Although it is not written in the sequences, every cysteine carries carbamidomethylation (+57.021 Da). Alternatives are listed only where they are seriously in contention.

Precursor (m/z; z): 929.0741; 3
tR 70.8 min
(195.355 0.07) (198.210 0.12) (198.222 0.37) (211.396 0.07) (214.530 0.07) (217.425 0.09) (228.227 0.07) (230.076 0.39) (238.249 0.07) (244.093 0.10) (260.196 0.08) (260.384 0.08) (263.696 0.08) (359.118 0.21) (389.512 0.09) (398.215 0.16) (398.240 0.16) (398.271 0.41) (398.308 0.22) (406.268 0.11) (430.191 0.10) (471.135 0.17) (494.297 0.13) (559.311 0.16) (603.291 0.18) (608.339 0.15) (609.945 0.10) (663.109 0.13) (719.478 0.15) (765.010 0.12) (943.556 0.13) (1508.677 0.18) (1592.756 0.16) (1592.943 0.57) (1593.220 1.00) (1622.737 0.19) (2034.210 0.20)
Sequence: DNEEVFDSNINDADNEQDLNSFIK
Probability correct: 0.90
Other candidates: -
Error: +0.2 ppm
Intensity explained: 24%
Cleavages seen: 7 of 23
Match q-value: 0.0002
From protein: Protein kinase domain-containing protein (A0A3Q0KMT4)
Residues: 99-122
Measured neutral mass: 2784.200 Da
Order taken from the database: D1-N2, E4-I10, D12-L19, S21-F22, I23-K24
Fragment annotation:
260.196	y2
494.297	y4
608.339	y5
1508.677	y13
1622.737	y14
230.076	b2
359.118	b3
471.135	b4-NH3
430.191	int. DSNI

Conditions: This one is from Schistosoma mansoni. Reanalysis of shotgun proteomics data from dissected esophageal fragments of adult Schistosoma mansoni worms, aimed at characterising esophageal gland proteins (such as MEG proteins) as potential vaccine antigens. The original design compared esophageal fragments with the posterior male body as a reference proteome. Recorded for this sample: material: esophageal fragment of adult worm; time: adult, 45 days after mouse infection. Digested with trypsin. Spectra were acquired on Q Exactive HF.